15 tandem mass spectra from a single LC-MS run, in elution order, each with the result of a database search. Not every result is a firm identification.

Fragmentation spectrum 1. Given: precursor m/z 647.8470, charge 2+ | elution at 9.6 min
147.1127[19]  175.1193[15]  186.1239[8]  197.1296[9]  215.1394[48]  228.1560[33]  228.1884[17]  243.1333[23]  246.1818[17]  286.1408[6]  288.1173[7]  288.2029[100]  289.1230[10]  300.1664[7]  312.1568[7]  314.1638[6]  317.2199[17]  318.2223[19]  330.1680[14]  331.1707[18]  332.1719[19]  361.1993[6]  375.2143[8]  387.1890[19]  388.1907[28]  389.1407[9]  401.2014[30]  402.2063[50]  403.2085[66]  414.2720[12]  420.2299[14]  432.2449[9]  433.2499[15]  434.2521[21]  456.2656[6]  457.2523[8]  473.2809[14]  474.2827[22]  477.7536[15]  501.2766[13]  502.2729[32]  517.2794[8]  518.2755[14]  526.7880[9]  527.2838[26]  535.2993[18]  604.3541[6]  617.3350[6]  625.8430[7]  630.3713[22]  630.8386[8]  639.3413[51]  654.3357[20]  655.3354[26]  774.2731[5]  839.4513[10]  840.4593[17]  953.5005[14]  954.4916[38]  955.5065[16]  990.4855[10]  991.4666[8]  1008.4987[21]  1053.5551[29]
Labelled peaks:
175.1193 → y_1+ +R
288.2029 → y_2+ +L
517.2794 → y_4+ +ND
654.3357 → y_5+ +H
839.4513 → y_6+ +K[+57.0215]
420.2299 → y_6++
953.5005 → y_7+ +N
526.7880 → y_8++ +V
243.1333 → b_2+ +EI
518.2755 → y_8-NH3++
990.4855 → b_8-NH3+
215.1394 → a_2+
639.3413 → parent-NH3++
Proposed sequence: EIVNK[+57.0215]HNDLR (0.75)
Measured neutral mass: 1293.679 Da

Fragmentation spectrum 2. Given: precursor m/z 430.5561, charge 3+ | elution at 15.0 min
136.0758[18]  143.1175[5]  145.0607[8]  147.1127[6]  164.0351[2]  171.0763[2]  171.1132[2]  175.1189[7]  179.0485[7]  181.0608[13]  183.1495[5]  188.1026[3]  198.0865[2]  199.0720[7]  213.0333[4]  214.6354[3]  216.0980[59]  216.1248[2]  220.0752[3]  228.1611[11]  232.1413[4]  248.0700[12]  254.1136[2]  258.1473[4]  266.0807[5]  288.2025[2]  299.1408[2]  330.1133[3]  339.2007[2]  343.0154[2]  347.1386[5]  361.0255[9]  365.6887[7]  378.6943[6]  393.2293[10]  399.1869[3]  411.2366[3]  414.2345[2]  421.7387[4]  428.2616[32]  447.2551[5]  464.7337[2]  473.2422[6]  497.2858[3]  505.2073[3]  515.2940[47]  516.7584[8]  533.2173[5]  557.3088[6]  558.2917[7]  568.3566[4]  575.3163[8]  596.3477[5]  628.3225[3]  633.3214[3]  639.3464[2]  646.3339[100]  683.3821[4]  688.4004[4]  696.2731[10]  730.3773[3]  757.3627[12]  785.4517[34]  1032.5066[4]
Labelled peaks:
147.1127 → y_1+ +K
447.2551 → y_3+ +K[+57.0215]D
575.3163 → y_4+ +Q
688.4004 → y_5+ +I
785.4517 → y_6+ +P
393.2293 → y_6++
473.2422 → y_7++ +C[+57.0215]
1032.5066 → y_8+ +S
516.7584 → y_8++
145.0607 → b_2+ +SG
258.1473 → b_3+ +I
505.2073 → b_5+ +SC[+57.0215]
557.3088 → y_4-H2O+
558.2917 → y_4-NH3+
464.7337 → y_7-NH3++
Proposed sequence: SGISC[+57.0215]PIQK[+57.0215]DK (0.70)
Measured neutral mass: 1288.646 Da

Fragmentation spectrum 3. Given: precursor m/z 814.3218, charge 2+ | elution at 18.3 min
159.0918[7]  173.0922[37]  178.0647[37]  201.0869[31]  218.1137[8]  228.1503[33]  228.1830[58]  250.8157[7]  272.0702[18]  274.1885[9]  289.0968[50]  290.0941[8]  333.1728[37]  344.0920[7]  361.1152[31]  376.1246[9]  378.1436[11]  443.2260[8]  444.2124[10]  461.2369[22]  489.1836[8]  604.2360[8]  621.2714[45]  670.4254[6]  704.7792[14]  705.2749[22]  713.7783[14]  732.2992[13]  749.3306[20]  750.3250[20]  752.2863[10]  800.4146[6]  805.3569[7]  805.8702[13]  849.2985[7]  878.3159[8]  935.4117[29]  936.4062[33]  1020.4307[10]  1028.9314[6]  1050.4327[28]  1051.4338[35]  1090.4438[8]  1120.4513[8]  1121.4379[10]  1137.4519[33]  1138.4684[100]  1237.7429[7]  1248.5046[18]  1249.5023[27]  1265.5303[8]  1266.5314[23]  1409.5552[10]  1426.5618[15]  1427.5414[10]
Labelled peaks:
333.1728 → y_3+ +GEK
461.2369 → y_4+ +Q
621.2714 → y_5+ +C[+57.0215]
749.3306 → y_6+ +Q
935.4117 → y_7+ +W
1050.4327 → y_8+ +D
1137.4519 → y_9+ +S
1265.5303 → y_10+ +Q
201.0869 → b_2+ +AE
361.1152 → b_3+ +C[+57.0215]
489.1836 → b_4+ +Q
443.2260 → y_4-H2O+
444.2124 → y_4-NH3+
604.2360 → y_5-NH3+
732.2992 → y_6-NH3+
1120.4513 → y_9-NH3+
1248.5046 → y_10-NH3+
704.7792 → y_11-NH3++
173.0922 → a_2+
159.0918 → immonium W
705.2749 → y_11-NH3++ M+1
1051.4338 → y_8+ M+1
1249.5023 → y_10-NH3+ M+1
1266.5314 → y_10+ M+1
Proposed sequence: AEC[+57.0215]QSDWQC[+57.0215]QGEK at M+2 (0.99)
Measured neutral mass: 1626.629 Da (M+2 peak)

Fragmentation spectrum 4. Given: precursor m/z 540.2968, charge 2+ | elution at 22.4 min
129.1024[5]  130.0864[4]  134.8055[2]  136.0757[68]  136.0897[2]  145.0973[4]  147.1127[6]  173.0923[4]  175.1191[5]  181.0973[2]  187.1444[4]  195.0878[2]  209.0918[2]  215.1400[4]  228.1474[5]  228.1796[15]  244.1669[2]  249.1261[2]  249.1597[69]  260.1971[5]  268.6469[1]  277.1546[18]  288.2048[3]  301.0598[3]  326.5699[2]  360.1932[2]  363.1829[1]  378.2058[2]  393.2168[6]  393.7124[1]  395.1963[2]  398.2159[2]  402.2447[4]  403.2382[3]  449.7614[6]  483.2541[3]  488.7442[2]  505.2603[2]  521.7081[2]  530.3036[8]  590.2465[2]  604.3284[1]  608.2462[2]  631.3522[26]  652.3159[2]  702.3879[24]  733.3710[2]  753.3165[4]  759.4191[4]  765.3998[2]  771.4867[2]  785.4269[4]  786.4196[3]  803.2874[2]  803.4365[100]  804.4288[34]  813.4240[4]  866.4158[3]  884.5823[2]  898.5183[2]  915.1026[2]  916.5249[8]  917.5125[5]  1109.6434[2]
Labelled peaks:
175.1191 → y_1+ +R
288.2048 → y_2+ +L
402.2447 → y_3+ +N
530.3036 → y_4+ +Q
631.3522 → y_5+ +T
702.3879 → y_6+ +A
803.4365 → y_7+ +T
916.5249 → y_8+ +L
277.1546 → b_2+ +YL
378.2058 → b_3+ +T
785.4269 → y_7-H2O+
786.4196 → y_7-NH3+
393.2168 → y_7-H2O++
393.7124 → y_7-NH3++
898.5183 → y_8-H2O+
449.7614 → y_8-H2O++
360.1932 → b_3-H2O+
249.1597 → a_2+
145.0973 → int. TA-CO
173.0923 → int. TA
187.1444 → int. LT-CO
215.1400 → int. LT
136.0757 → immonium Y
Proposed sequence: YLTATQNLR (0.99)
Measured neutral mass: 1078.579 Da

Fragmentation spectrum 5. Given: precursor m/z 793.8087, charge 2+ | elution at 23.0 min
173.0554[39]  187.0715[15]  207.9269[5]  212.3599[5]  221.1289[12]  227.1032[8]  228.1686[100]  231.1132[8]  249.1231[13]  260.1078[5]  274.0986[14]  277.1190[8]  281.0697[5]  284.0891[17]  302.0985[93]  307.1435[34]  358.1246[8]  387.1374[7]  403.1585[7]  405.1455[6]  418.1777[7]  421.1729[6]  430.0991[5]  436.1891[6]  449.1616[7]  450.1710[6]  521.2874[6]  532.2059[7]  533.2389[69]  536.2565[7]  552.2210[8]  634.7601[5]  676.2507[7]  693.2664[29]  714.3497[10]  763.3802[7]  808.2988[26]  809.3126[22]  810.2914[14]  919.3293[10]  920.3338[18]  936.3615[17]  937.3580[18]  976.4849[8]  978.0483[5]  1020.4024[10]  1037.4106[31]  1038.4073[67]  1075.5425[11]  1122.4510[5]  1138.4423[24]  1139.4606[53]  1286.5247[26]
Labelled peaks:
307.1435 → y_2+ +C[+57.0215]K
436.1891 → y_3+ +E
533.2389 → y_4+ +P
693.2664 → y_5+ +C[+57.0215]
808.2988 → y_6+ +D
936.3615 → y_7+ +Q
1037.4106 → y_8+ +T
1138.4423 → y_9+ +T
173.0554 → b_2+ +DG
302.0985 → b_3+ +E
449.1616 → b_4+ +F
418.1777 → y_3-H2O+
676.2507 → y_5-NH3+
919.3293 → y_7-NH3+
634.7601 → y_10-NH3++
284.0891 → b_3-H2O+
532.2059 → b_5-H2O+
274.0986 → a_3+
421.1729 → a_4+
187.0715 → int. GE
221.1289 → int. FT-CO
227.1032 → int. PE
231.1132 → int. FT-H2O
249.1231 → int. FT
277.1190 → int. EF
937.3580 → y_7+ M+1
Proposed sequence: DGEFTTQDC[+57.0215]PEC[+57.0215]K (0.99)
Measured neutral mass: 1585.603 Da

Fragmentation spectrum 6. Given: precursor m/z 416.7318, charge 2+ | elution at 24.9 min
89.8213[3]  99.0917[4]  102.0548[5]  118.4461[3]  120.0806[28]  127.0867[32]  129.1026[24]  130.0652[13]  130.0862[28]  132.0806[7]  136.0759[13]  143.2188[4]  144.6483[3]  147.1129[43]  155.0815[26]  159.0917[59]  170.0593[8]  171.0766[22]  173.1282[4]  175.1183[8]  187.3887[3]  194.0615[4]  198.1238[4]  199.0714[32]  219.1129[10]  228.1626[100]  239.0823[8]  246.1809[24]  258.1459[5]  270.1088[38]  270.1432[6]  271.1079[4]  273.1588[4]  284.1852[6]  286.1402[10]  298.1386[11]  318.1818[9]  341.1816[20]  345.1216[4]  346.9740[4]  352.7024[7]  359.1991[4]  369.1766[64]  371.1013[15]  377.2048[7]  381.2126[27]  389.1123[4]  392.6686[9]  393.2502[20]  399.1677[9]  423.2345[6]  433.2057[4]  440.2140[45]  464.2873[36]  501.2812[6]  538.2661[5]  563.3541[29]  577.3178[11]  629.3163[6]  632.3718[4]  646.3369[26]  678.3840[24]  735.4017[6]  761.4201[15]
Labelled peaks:
147.1129 → y_1+ +K
246.1809 → y_2+ +V
393.2502 → y_3+ +F
464.2873 → y_4+ +A
563.3541 → y_5+ +V
678.3840 → y_6+ +D
735.4017 → y_7+ +G
155.0815 → b_2+ +[+26.0157]-AG
270.1088 → b_3+ +D
369.1766 → b_4+ +V
440.2140 → b_5+ +A
129.1026 → y_1-H2O+
130.0862 → y_1-NH3+
359.1991 → y_7-H2O++
127.0867 → a_2+
341.1816 → a_4+
219.1129 → int. AF
286.1402 → int. DVA
318.1818 → int. VAF
433.2057 → int. DVAF
120.0806 → immonium F
Proposed sequence: [+26.0157]-AGDVAFVK (0.90)
Measured neutral mass: 831.449 Da

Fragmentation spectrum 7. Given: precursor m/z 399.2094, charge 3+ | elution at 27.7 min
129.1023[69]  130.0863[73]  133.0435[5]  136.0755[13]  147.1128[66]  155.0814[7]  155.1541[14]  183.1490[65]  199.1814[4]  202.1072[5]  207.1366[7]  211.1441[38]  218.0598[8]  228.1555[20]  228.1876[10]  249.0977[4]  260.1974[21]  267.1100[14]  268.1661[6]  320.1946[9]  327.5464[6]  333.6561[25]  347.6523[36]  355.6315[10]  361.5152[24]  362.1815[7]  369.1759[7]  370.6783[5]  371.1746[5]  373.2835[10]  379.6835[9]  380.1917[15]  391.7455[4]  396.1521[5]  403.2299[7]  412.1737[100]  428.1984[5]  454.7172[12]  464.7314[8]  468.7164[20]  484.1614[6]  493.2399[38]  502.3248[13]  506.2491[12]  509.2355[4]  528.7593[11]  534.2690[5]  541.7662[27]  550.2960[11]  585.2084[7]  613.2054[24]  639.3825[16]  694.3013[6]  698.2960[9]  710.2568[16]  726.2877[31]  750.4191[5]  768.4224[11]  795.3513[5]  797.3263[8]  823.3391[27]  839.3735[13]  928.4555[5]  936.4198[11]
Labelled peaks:
147.1128 → y_1+ +K
260.1974 → y_2+ +L
373.2835 → y_3+ +L
502.3248 → y_4+ +E
639.3825 → y_5+ +H
320.1946 → y_5++
768.4224 → y_6+ +E
928.4555 → y_7+ +C[+57.0215]
464.7314 → y_7++
493.2399 → y_8++ +G
528.7593 → y_9++ +A
211.1441 → b_2+ +[+26.0157]-IA
268.1661 → b_3+ +G
428.1984 → b_4+ +C[+57.0215]
694.3013 → b_6+ +EH
347.6523 → b_6++
823.3391 → b_7+ +E
412.1737 → b_7++
936.4198 → b_8+ +L
468.7164 → b_8++
129.1023 → y_1-H2O+
130.0863 → y_1-NH3+
750.4191 → y_6-H2O+
183.1490 → a_2+
218.0598 → int. GC[+57.0215]
249.0977 → int. EH-H2O
267.1100 → int. EH
362.1815 → int. HEL-H2O
380.1917 → int. HEL
396.1521 → int. EHE
484.1614 → int. GC[+57.0215]EH
509.2355 → int. EHEL
133.0435 → immonium C(cam)
Proposed sequence: [+26.0157]-IAGC[+57.0215]EHELLK (0.80)
Measured neutral mass: 1194.606 Da

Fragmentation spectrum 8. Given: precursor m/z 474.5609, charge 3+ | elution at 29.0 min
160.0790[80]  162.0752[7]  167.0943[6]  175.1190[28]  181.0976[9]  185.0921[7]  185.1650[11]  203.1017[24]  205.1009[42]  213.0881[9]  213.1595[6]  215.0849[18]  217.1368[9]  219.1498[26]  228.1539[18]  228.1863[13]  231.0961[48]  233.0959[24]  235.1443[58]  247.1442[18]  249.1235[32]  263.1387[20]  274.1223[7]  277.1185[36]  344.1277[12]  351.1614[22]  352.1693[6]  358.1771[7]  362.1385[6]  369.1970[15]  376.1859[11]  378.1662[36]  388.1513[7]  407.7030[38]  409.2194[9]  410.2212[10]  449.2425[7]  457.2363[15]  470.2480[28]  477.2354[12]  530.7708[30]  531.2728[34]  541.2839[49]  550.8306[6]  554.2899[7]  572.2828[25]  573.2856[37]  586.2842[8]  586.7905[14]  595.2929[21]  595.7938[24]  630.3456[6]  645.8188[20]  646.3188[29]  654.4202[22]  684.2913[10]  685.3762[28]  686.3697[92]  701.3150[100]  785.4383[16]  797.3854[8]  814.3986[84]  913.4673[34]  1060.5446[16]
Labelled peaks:
175.1190 → y_1+ +R
369.1970 → y_2+ +H[+57.0215]
470.2480 → y_3+ +T
541.2839 → y_4+ +A
701.3150 → y_5+ +C[+57.0215]
351.1614 → y_5++
814.3986 → y_6+ +L
407.7030 → y_6++
913.4673 → y_7+ +V
457.2363 → y_7++
1060.5446 → y_8+ +F
530.7708 → y_8++
595.2929 → y_9++ +E
645.8188 → y_10++ +T
233.0959 → b_2+ +MT
362.1385 → b_3+ +E
352.1693 → y_2-NH3+
684.2913 → y_5-NH3+
586.2842 → y_9-H2O++
215.0849 → b_2-H2O+
344.1277 → b_3-H2O+
205.1009 → a_2+
185.1650 → int. VL-CO
203.1017 → int. TE-CO
213.0881 → int. TE-H2O
213.1595 → int. VL
219.1498 → int. FV-CO
231.0961 → int. TE
247.1442 → int. FV
249.1235 → int. EF-CO
274.1223 → int. LC[+57.0215]
277.1185 → int. EF
358.1771 → int. EFV-H2O
376.1859 → int. EFV
378.1662 → int. TEF
477.2354 → int. TEFV
531.2728 → y_8++ M+1
595.7938 → y_9++ M+1
646.3188 → y_10++ M+1
Proposed sequence: MTEFVLC[+57.0215]ATH[+57.0215]R (0.90)
Measured neutral mass: 1420.661 Da

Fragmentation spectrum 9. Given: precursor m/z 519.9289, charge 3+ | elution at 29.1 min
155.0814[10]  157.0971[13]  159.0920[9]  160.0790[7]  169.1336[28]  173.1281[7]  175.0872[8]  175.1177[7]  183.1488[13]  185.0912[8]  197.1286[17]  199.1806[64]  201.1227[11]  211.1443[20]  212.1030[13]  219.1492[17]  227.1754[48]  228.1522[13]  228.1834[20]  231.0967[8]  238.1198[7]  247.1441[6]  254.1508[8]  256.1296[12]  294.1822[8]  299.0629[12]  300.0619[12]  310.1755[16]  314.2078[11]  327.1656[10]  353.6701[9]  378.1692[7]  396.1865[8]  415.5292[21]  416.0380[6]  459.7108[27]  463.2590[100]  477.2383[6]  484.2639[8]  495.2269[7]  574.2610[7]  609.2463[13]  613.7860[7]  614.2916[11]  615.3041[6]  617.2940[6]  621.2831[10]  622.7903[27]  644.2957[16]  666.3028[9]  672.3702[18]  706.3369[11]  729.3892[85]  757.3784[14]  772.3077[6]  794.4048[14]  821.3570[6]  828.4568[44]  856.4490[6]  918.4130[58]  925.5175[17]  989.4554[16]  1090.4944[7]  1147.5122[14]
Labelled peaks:
310.1755 → y_2+ +YK
706.3369 → y_5+ +C[+57.0215]HV
353.6701 → y_5++
821.3570 → y_6+ +D
918.4130 → y_7+ +P
459.7108 → y_7++
989.4554 → y_8+ +A
495.2269 → y_8++
1090.4944 → y_9+ +T
1147.5122 → y_10+ +G
574.2610 → y_10++
622.7903 → y_11++ +P
415.5292 → y_11+++
666.3028 → y_12++ +S
227.1754 → b_2+ +LL
314.2078 → b_3+ +S
613.7860 → y_11-H2O++
199.1806 → a_2+
238.1198 → int. PGT-H2O
256.1296 → int. PGT
327.1656 → int. PGTA
609.2463 → int. PDC[+57.0215]HV
772.3077 → int. PDC[+57.0215]HVY
614.2916 → y_11-H2O++ M+1
Proposed sequence: LLSPGTAPDC[+57.0215]HVYK (0.99)
Measured neutral mass: 1556.765 Da

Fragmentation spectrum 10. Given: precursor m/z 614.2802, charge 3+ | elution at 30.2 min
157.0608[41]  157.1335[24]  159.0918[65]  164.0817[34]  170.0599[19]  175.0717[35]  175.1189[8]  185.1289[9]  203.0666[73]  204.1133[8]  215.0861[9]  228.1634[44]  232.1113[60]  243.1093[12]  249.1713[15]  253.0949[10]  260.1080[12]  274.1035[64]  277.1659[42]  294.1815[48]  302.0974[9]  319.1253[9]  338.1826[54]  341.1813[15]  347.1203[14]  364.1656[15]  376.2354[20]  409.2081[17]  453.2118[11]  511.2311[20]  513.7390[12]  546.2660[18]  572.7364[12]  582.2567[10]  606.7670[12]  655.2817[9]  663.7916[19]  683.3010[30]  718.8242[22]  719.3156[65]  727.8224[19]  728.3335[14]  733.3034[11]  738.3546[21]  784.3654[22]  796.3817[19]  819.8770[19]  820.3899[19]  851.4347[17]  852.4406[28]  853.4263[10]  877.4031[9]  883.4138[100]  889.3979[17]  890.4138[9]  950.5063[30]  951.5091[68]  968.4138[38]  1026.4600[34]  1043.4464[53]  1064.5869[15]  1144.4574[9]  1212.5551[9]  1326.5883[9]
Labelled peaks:
294.1815 → y_2+ +FK
409.2081 → y_3+ +D
546.2660 → y_4+ +H
889.3979 → y_7+ +DEV
1026.4600 → y_8+ +H
513.7390 → y_8++
1212.5551 → y_9+ +W
606.7670 → y_9++
1326.5883 → y_10+ +N
663.7916 → y_10++
727.8224 → y_11++ +Q
784.3654 → y_12++ +I
819.8770 → y_13++ +A
877.4031 → y_14++ +D
203.0666 → b_2+ +SD
274.1035 → b_3+ +A
655.2817 → y_10-NH3++
718.8242 → y_11-H2O++
719.3156 → y_11-NH3++
175.0717 → a_2+
159.0918 → immonium W
Proposed sequence: SDAIQNWHDEVHDFK (0.99)
Measured neutral mass: 1839.819 Da

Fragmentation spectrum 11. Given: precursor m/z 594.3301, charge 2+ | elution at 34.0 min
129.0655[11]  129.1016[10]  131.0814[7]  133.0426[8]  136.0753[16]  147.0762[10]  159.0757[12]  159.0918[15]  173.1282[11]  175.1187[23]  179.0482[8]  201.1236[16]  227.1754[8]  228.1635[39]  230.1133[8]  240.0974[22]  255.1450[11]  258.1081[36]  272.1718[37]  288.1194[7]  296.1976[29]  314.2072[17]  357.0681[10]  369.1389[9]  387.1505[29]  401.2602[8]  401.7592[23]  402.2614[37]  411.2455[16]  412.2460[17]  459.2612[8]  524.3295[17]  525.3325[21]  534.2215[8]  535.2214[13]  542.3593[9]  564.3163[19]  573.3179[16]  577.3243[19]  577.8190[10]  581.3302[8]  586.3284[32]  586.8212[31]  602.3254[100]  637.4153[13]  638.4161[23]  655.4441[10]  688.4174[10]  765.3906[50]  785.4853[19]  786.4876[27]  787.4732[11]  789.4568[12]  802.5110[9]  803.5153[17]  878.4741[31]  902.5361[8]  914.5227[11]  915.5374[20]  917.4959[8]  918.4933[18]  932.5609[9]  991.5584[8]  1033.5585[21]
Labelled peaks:
175.1187 → y_1+ +R
272.1718 → y_2+ +P
401.2602 → y_6++
258.1081 → b_2+ +[+27.9949]-TQ
387.1505 → b_3+ +E
534.2215 → b_4+ +F
255.1450 → y_2-NH3+
411.2455 → y_3-NH3+
524.3295 → y_4-NH3+
637.4153 → y_5-NH3+
240.0974 → b_2-H2O+
369.1389 → b_3-H2O+
230.1133 → a_2+
Proposed sequence: [+27.9949]-TQEFLLRPR (0.90)
Measured neutral mass: 1186.646 Da

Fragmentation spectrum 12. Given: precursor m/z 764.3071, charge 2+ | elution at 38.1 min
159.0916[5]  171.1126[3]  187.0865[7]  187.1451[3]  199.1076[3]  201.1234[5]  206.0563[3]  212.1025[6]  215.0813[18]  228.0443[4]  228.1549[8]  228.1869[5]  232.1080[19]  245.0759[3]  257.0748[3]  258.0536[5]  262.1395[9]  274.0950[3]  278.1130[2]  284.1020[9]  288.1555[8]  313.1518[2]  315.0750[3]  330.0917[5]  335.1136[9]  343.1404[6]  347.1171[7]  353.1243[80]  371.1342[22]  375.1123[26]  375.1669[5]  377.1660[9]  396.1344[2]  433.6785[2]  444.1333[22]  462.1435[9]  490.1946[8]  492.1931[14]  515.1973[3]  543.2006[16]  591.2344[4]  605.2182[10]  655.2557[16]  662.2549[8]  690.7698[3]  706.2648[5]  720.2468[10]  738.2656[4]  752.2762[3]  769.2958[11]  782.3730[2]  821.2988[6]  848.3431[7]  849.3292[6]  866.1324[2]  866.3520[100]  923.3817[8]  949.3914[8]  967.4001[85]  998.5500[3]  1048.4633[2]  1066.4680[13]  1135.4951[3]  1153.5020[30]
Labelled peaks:
262.1395 → y_2+ +DK
377.1660 → y_3+ +D
492.1931 → y_4+ +D
655.2557 → y_5+ +Y
769.2958 → y_6+ +N
866.3520 → y_7+ +P
433.6785 → y_7++
967.4001 → y_8+ +T
1066.4680 → y_9+ +V
1153.5020 → y_10+ +S
215.0813 → b_1+ +[+27.9949]-W
375.1123 → b_2+ +C[+57.0215]
462.1435 → b_3+ +S
662.2549 → b_5+ +VT
752.2762 → y_6-NH3+
848.3431 → y_7-H2O+
849.3292 → y_7-NH3+
949.3914 → y_8-H2O+
1048.4633 → y_9-H2O+
1135.4951 → y_10-H2O+
444.1333 → b_3-H2O+
543.2006 → b_4-H2O+
187.0865 → a_1+
347.1171 → a_2+
171.1126 → int. TP-CO
199.1076 → int. TP
201.1234 → int. VT
212.1025 → int. PN
278.1130 → int. NY
288.1555 → int. SVT
313.1518 → int. TPN
375.1669 → int. PNY
490.1946 → int. PNYD
605.2182 → int. PNYDD
720.2468 → int. PNYDDD
159.0916 → immonium W
Proposed sequence: [+27.9949]-WC[+57.0215]SVTPNYDDDK (0.90)
Measured neutral mass: 1526.600 Da

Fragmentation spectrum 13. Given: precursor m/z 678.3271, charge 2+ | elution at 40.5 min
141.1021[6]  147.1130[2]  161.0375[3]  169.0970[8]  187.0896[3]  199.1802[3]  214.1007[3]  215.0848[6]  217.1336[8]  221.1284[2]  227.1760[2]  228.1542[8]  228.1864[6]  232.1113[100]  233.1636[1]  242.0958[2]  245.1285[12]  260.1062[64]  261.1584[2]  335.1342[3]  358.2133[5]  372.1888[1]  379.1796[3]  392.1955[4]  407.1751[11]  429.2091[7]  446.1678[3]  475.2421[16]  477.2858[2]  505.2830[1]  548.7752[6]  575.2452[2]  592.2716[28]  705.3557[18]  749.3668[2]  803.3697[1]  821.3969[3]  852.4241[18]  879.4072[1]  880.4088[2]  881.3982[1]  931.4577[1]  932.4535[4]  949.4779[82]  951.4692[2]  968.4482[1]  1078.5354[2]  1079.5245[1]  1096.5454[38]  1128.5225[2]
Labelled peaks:
147.1130 → y_1+ +K
429.2091 → y_4+ +N[-17.0265]GQ
592.2716 → y_5+ +Y
705.3557 → y_6+ +I
852.4241 → y_7+ +F
949.4779 → y_8+ +P
475.2421 → y_8++
1096.5454 → y_9+ +F
548.7752 → y_9++
260.1062 → b_2+ +C[+57.0215]V
407.1751 → b_3+ +F
575.2452 → y_5-NH3+
932.4535 → y_8-NH3+
1079.5245 → y_9-NH3+
242.0958 → b_2-H2O+
232.1113 → a_2+
379.1796 → a_3+
217.1336 → int. FP-CO
233.1636 → int. FI-CO
245.1285 → int. FP
261.1584 → int. FI
358.2133 → int. PFI
392.1955 → int. FPF
446.1678 → int. YN[-17.0265]GQ
505.2830 → int. FPFI
Proposed sequence: C[+57.0215]VFPFIYN[-17.0265]GQK (0.50) / C[+57.0215]VFPFIYNGQ[-17.0265]K (0.20)
The doubt is over which residue is modified.
Measured neutral mass: 1354.640 Da

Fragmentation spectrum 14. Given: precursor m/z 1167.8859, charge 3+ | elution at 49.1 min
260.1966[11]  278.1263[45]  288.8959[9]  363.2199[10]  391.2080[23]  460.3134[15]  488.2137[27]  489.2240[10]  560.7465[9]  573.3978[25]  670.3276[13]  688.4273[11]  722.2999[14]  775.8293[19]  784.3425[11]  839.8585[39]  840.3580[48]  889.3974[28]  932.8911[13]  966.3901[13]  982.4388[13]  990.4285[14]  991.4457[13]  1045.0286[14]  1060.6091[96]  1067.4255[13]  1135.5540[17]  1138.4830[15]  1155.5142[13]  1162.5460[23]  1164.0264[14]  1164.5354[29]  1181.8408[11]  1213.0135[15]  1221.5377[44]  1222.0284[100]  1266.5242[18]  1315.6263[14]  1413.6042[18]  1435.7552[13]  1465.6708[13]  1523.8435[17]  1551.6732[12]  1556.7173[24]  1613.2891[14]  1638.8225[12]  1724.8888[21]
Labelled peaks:
260.1966 → y_2+ +LK
460.3134 → y_4+ +SL
573.3978 → y_5+ +L
688.4273 → y_6+ +D
1060.6091 → y_9+ +PQF
1435.7552 → y_12+ +FLD
1724.8888 → y_15+ +SDS
1045.0286 → y_18++ +HQV
278.1263 → b_2+ +[+26.0157]-HN
391.2080 → b_3+ +L
722.2999 → b_6+ +SED
966.3901 → b_8+ +ED
1067.4255 → b_9+ +T
1138.4830 → b_10+ +A
1266.5242 → b_11+ +Q
1413.6042 → b_12+ +F
775.8293 → b_13++ +H
839.8585 → b_14++ +Q
889.3974 → b_15++ +V
932.8911 → b_16++ +S
990.4285 → b_17++ +D
1164.0264 → b_20++ +SFL
1221.5377 → b_21++ +D
1155.5142 → b_20-NH3++
1213.0135 → b_21-NH3++
363.2199 → a_3+
488.2137 → int. DPQF
840.3580 → b_14++ M+1
1164.5354 → b_20++ M+1
Proposed sequence: [+26.0157]-HNLSEDEDTAQFHQVSDSFLDPQFDLSLLK (0.65)
Measured neutral mass: 3500.636 Da

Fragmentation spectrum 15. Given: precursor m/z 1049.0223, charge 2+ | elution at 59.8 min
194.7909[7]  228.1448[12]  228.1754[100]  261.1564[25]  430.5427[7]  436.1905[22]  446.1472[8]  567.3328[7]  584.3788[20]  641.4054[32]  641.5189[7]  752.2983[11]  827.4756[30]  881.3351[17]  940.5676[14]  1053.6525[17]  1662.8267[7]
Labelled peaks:
261.1564 → y_2+ +NK
584.3788 → y_5+ +PLI
641.4054 → y_6+ +G
827.4756 → y_7+ +W
940.5676 → y_8+ +I
1053.6525 → y_9+ +L
436.1905 → b_3+ +[+27.9949]-MLY
752.2983 → b_6+ +SND
881.3351 → b_7+ +E
Proposed sequence: [+27.9949]-MLYSNDEYLIWGPLINK (0.90)
Measured neutral mass: 2096.030 Da

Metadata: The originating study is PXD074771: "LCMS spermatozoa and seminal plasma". Species of origin: Equus caballus. Paired proteomic comparison of seminal plasma and spermatozoa fractions obtained from the same ejaculates of adult stallions. The aim is to compare abundance-based functional specialization between the two semen compartments. Conditions of this sample: material: spermatozoa (semen pellet). Protein cleavage by trypsin. Spectra were acquired by HCD fragmentation; the instrument was Q Exactive HF.